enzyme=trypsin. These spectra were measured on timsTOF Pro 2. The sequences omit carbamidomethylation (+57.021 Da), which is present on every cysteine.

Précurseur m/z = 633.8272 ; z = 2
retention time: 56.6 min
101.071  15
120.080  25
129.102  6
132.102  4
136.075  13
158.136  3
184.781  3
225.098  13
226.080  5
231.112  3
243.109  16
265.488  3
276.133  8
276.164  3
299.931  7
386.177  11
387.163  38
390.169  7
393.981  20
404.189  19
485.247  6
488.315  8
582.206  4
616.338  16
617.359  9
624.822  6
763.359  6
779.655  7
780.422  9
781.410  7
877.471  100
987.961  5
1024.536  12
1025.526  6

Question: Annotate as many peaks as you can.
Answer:
y7 877.471
imm F 120.080
b2 243.109
a1 101.071
imm Y 136.075
b2-H2O 225.098
y8 1024.536
y5 617.359
y6 780.422
y4 488.315
b3 390.169
prec-H2O(2+) 624.822
b2-NH3 226.080
y2 276.164

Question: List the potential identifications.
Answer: QNFPYEVLTR, very strong